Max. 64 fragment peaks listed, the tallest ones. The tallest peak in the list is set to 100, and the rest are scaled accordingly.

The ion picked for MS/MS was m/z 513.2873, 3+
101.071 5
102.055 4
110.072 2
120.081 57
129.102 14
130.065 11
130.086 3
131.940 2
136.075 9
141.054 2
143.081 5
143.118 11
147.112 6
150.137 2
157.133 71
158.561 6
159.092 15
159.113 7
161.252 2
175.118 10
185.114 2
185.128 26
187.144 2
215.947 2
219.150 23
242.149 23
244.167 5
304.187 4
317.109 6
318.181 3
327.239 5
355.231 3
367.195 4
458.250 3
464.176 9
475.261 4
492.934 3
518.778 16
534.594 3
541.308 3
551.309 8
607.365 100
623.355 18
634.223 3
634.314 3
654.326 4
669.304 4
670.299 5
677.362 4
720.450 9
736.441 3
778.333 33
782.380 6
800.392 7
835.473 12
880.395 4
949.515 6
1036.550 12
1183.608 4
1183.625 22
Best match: ALGLFSNDIPHVVR
Match confidence: near certain
Chemical formula: C70H112N20O19
Monoisotopic mass: 1536.8413 Da
Precursor error: -0.8 ppm
Share of listed intensity explained: 62%
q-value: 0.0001
Measured neutral mass: 1536.840 Da
Peaks accounted for:
110.072: immonium H
120.081: immonium F
157.133: a2
175.118: y1
185.128: b2
242.149: b3
304.187: y5^2+
317.109: internal SND
318.181: internal GLF
327.239: a4
355.231: b4
464.176: internal FSND
475.261: y8^2+
518.778: y9^2+
607.365: y5
677.362: y12^2+
720.450: y6
800.392: b8-18
835.473: y7
949.515: y8
1036.550: y9
1183.625: y10

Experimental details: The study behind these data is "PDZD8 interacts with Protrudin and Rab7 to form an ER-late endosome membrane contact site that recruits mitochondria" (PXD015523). Sample: Homo sapiens. The sample: strain: HCT116; material: cells; treatment: DSP crosslinking; extract: immunoprecipitation, on-bead tryptic digest. Digestion was done with trypsin. Spectrometer: Q Exactive Plus. The peak lists were processed by MaxQuant, which moves fragments of known charge to their 1+ m/z.